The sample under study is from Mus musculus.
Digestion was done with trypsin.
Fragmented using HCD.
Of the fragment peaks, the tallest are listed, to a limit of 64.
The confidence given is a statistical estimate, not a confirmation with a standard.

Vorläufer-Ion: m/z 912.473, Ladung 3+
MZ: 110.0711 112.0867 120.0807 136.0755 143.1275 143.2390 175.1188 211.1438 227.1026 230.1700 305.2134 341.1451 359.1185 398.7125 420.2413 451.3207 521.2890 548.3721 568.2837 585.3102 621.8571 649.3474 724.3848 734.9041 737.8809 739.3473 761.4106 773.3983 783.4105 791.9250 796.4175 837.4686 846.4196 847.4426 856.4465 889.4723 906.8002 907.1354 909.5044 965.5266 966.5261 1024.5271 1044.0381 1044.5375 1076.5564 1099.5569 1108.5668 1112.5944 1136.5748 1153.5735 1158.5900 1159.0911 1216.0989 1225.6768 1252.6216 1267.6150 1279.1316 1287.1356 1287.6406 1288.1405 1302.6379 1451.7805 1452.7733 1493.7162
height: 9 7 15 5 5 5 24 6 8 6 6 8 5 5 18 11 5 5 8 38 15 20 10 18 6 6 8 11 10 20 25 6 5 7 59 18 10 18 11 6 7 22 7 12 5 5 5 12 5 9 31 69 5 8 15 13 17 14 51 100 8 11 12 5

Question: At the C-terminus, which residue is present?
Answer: Arginine, i.e. R.

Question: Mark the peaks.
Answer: y1+ +R (175.1188); y5+ (585.3102); y10++ (621.8571); y12++ +PE (734.9041); y13++ +N (791.9250); y14++ +E (856.4465); y17++ +FID (1044.0381); y19++ +TQ (1158.5900); b1+ +[TMTpro]-D (420.2413); b2+ +T (521.2890); b3+ +Q (649.3474); b4+ +F (796.4175); b5+ +I (909.5044); b6+ +D (1024.5271); b7+ +E (1153.5735); b8+ +N (1267.6150); b10+ +PE (1493.7162); y5-NH3+ (568.2837); y6-NH3+ (724.3848); y7-NH3+ (837.4686); y8-NH3+ (965.5266); y9-NH3+ (1112.5944); y10-NH3+ (1225.6768); y12-NH3+ (1451.7805); y13-NH3++ (783.4105); y14-H2O++ (847.4426); y18-NH3++ (1099.5569); precursor-NH3+++ (906.8002); PE internal (227.1026); ENP internal (341.1451); DEN internal (359.1185); immonium R-NH3 (112.0867); immonium F (120.0807); intact tag (305.2134); precursor-NH3+++ M+1 (907.1354); y8-NH3+ M+1 (966.5261); y17++ M+1 (1044.5375); y19++ M+1 (1159.0911); y12-NH3+ M+1 (1452.7733)

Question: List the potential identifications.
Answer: [TMTpro]-DTQFIDENPELFQLRPAQNR, 0.99

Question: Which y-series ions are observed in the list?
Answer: y1, y5, y10, y12, y13, y14, y17 and y19.

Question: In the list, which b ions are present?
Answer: b1, b2, b3, b4, b5, b6, b7, b8 and b10.

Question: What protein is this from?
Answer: Pyruvate carboxylase, mitochondrial (Pc, Q05920), residues 477 to 496; the same sequence is also encoded elsewhere (other genes: 1).